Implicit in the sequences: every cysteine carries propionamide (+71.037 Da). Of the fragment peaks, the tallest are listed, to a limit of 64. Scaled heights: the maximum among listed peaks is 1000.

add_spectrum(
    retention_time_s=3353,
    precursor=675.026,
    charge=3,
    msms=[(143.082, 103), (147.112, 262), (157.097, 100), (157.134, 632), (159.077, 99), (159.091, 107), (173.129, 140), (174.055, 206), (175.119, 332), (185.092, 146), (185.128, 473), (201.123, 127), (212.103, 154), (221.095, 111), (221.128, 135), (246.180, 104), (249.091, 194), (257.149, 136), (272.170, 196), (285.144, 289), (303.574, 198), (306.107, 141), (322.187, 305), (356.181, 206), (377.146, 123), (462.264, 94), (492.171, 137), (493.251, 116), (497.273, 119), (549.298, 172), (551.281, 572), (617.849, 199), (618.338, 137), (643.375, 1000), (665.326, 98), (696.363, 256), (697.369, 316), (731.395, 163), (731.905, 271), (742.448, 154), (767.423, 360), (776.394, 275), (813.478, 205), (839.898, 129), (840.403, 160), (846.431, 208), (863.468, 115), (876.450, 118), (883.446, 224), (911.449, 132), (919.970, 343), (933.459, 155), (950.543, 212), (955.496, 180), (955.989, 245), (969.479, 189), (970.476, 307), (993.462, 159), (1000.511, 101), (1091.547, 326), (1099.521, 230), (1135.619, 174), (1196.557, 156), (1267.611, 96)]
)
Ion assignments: y(1) 147.112; int. GV 157.097; a(2) 157.134; int. AS 159.077; imm(W) 159.091; y(3)²⁺ 173.129; b(2) 185.128; y(2) 246.180; int. SW[+31.9898] 306.107; y(7)²⁺ 322.187; int. ASW[+31.9898] 377.146; int. SW[+31.9898]AD 492.171; int. PGSGVV 497.273; y(13)²⁺ 617.849; y(7) 643.375; y(15)²⁺ 731.905; y(8) 742.448; y(16)²⁺ 767.423; y(9) 813.478; b(17)²⁺ 839.898; b(17)²⁺+i 840.403; y(17)²⁺ 876.450; y(18)-NH3²⁺ 911.449; y(18)²⁺ 919.970; y(10) 950.543; y(19)²⁺ 955.496; y(12) 1135.619
Match: IASW[+31.9898]ADLVNAHAVPGSGVVK (0.90)
Mods: dioxidation on W4; Explained intensity: 47%; Backbone bonds with an ion: 14 of 19; Organism: Bos taurus; Precursor neutral mass: 2022.056 Da; Order not shown by the fragments: D6-L7, N9-A10, P14-G17

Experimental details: This one is from Bos taurus. Experimental condition: strain: German Holstein; material: kidney cortex and medulla; medium: total mixed ration, 15% crude protein. Digested with trypsin. Spectrometer: Q Exactive HF.